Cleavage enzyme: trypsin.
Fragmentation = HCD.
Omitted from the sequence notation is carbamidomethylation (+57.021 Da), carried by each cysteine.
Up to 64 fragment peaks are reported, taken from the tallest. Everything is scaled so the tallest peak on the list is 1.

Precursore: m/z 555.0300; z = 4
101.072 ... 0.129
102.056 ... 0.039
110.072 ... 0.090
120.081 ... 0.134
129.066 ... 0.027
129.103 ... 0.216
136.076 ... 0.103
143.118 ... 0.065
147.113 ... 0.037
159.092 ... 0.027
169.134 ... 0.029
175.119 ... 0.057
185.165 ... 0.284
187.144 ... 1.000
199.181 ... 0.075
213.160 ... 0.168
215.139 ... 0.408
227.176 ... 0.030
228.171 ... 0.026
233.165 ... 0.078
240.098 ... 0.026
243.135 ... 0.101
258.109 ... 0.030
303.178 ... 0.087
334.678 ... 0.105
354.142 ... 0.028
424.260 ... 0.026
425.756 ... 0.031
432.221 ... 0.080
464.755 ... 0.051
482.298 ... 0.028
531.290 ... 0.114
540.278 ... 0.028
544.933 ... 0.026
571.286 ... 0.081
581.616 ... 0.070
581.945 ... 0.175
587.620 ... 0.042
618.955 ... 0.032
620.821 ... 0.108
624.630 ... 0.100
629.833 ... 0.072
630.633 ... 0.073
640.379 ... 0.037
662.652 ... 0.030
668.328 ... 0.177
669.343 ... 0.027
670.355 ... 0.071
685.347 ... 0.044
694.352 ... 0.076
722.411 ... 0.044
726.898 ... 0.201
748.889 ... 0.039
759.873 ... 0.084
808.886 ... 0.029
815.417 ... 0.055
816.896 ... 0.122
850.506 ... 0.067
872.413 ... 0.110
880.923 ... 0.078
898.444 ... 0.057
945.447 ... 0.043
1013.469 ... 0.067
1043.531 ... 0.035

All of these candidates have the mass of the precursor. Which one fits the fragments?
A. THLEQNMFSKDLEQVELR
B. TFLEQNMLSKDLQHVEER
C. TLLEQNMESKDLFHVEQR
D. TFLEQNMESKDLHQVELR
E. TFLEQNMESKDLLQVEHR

Answer: C

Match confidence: 99%
Fragment ions:
175.119: y(1)+
303.178: y(2)+
432.221: y(3)+
531.290: y(4)+
334.678: y(5)++
815.417: y(6)+
464.755: y(7)++
1043.531: y(8)+
629.833: y(10)++
694.352: y(11)++
759.873: y(12)++
816.896: y(13)++
544.933: y(13)+++
880.923: y(14)++
587.620: y(14)+++
945.447: y(15)++
630.633: y(15)+++
668.328: y(16)+++
215.139: b(2)+
620.821: y(10)-H2O++
685.347: y(11)-H2O++
872.413: y(14)-NH3++
187.144: a(2)+
199.181: internal LL-CO
227.176: internal LL
240.098: internal EQ-H2O
243.135: internal LE
258.109: internal EQ
101.072: imm(Q)
102.056: imm(E)
110.072: imm(H)
120.081: imm(F)